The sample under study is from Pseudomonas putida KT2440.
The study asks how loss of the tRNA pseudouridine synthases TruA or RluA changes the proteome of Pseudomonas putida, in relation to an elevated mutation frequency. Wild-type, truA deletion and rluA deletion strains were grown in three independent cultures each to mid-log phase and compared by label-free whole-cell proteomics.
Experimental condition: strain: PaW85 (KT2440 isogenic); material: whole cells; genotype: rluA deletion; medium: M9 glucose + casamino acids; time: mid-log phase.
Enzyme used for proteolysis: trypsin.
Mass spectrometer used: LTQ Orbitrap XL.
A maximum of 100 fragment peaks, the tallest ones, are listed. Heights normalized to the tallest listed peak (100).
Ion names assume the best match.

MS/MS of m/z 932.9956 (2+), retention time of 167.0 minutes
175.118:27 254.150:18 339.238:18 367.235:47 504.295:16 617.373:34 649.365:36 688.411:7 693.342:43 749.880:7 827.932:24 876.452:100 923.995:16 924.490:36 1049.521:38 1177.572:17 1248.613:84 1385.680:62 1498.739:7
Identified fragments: 876.452 -> y16(2+), 1248.613 -> y11, 1385.680 -> y12, 367.235 -> b4, 693.342 -> y12(2+), 1049.521 -> y9, 649.365 -> y5, 924.490 -> p-NH3(2+), 617.373 -> b6, 175.118 -> y1, 827.932 -> y15(2+), 254.150 -> internal PGV, 339.238 -> a4, 1177.572 -> y10, 923.995 -> p-H2O(2+), 749.880 -> y13(2+), 688.411 -> b7, 1498.739 -> y13
Candidate: IPGVLHAQGLDDFVVER
Assignment confidence: confident
Calculated monoisotopic mass: 1863.9843 Da; Precursor error: -4.1 ppm; Share of listed intensity explained: 98%; Cleavages seen: 9 of 16; Neutral mass: 1863.977 Da